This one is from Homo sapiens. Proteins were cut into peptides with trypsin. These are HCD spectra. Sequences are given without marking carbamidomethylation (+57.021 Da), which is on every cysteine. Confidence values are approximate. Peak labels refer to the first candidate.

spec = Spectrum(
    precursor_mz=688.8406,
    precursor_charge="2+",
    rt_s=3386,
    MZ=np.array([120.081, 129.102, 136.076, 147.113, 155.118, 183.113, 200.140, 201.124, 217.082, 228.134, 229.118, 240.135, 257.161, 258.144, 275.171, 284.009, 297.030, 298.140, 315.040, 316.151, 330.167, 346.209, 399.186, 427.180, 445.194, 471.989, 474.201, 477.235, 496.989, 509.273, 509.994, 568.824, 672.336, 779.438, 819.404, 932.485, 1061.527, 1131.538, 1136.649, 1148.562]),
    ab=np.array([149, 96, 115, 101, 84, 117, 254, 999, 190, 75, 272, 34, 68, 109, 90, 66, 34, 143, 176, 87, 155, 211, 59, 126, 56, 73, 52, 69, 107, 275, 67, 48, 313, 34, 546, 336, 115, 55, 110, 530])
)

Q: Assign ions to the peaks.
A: y1+ +K = 147.113; y2+ +Q = 275.171; y3+ +A = 346.209; y4+ +Y = 509.273; y5+ +Y = 672.336; y6+ +F = 819.404; y7+ +L = 932.485; y8+ +E = 1061.527; y9+ +S = 1148.562; b2+ +N(+0.98)I = 229.118; b3+ +S = 316.151; b4+ +E = 445.194; y1-H2O+ = 129.102; y2-H2O+ = 257.161; y2-NH3+ = 258.144; y9-NH3+ = 1131.538; b3-H2O+ = 298.140; b4-H2O+ = 427.180; a2+ = 201.124; internal SE = 217.082; internal ISE = 330.167; internal FYY = 474.201; internal SELF = 477.235; F immonium = 120.081; Y immonium = 136.076

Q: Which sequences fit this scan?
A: N(+0.98)ISELFYYAQK
Reliability: 99%
Other candidates: -

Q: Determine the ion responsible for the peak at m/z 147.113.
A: What appears at m/z 147.113 is y1+, namely the last residue (K), charge 1+.

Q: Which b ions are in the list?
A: b2, b3 and b4.

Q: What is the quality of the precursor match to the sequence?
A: The mass error is +0.5 ppm, as the calculated m/z is 688.8403.